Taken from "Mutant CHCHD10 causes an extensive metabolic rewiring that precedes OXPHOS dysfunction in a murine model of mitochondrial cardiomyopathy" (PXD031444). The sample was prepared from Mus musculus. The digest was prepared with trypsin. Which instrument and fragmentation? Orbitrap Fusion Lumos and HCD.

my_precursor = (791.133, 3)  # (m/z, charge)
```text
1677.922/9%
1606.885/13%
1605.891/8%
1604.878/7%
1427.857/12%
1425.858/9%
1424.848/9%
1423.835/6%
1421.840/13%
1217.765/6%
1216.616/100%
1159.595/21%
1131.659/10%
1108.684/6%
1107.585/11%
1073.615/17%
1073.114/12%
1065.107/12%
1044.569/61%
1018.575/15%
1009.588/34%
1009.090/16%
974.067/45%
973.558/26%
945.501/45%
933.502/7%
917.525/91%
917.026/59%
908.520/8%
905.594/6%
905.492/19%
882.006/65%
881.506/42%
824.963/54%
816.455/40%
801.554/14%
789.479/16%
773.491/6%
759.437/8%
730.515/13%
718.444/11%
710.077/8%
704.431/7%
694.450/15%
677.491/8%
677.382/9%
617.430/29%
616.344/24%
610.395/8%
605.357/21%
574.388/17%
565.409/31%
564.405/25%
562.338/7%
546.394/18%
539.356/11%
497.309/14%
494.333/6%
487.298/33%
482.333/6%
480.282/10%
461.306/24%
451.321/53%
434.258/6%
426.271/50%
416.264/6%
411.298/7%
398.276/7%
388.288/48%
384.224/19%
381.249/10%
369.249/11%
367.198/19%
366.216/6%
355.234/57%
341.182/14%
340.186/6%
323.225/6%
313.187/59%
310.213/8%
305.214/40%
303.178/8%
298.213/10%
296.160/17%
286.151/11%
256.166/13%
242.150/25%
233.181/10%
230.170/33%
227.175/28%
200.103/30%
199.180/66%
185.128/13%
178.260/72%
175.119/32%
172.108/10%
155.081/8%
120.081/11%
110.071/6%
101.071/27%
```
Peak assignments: 175.119 y1, 303.178 y2, 416.264 y3, 487.298 y4, 616.344 y5, 816.455 y7, 945.501 y8, 1044.569 y9, 1159.595 y10, 1216.616 y11, 824.963 y12 2+, 881.506 y13 2+, 917.026 y14 2+, 973.558 y15 2+, 1009.090 y16 2+, 1073.114 y17 2+, 227.175 b2, 355.234 b3, 426.271 b4, 539.356 b5, 610.395 b6, 286.151 y2-NH3, 199.180 a2, 398.276 a4, 256.166 internal ALA, 298.213 internal LAL, 313.187 internal IQA, 369.249 internal ALAL, 384.224 internal QALA, 605.357 internal K(+304.21)GD, 617.430 internal ALK(+304.21), 704.431 internal K(+304.21)GDV, 718.444 internal LK(+304.21)GD, 730.515 internal LALK(+304.21), 101.071 Imm-Q, 305.214 tag ion, 882.006 y13 2+ iso1, 917.525 y14 2+ iso1, 974.067 y15 2+ iso1, 1009.588 y16 2+ iso1, 1073.615 y17 2+ iso1
Ranking:
1. LIQALALK(+304.21)GDVESIEAIQR, probability 99%
Molecular formula: C99[13C]7H184N26[15N]2O32 | Monoisotopic mass: 2370.3807 Da | Cleavages seen: 16 of 18 | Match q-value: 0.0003 | Order not shown by the fragments: S13-I14